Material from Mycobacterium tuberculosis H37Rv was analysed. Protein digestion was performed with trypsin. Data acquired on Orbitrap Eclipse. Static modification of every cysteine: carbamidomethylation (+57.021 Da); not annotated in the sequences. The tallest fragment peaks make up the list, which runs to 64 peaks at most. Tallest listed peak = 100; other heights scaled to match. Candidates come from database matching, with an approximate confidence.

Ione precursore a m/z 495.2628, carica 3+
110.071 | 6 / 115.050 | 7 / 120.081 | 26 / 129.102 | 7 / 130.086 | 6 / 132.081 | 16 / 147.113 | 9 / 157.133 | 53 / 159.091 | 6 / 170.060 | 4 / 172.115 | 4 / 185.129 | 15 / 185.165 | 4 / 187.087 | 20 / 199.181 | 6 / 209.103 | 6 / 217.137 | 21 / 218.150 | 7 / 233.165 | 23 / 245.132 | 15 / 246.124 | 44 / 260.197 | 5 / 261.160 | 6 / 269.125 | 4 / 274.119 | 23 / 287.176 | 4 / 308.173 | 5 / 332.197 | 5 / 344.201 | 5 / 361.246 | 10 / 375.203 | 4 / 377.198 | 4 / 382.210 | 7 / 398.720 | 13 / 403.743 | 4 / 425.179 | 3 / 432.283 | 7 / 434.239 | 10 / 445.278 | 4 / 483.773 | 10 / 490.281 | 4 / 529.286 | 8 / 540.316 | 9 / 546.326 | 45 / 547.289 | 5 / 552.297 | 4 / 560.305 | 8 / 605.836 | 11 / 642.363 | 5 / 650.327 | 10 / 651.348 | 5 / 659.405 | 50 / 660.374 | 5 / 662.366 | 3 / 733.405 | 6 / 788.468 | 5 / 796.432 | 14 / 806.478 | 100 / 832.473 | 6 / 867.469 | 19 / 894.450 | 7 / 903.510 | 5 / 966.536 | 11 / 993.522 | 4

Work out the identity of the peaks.
y1 +K (147.113), y2 +A (218.150), y4 +QV (445.278), y5 +D (560.305), y7 +HV (796.432), y7^2 (398.720), y8 +A (867.469), y8^2 (434.239), y9 +V (966.536), y9^2 (483.773), y10^2 +L (540.316), y11^2 +M (605.836), b2 +SW (274.119), y1-H2O (129.102), y1-NH3 (130.086), a2 (246.124), int VAH (308.173), int MLV (344.201), imm(H) (110.071), imm(W) (159.091)

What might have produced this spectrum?
- SWMLVAHVDQVAK | very high, 98%
Probable co-eluting peptide: LISEHAVATALAMR (3+), giving y3 (377.198), y4 (490.281), b6 (651.348), y6 (662.366), y7 (733.405), y8 (832.473), y9 (903.510)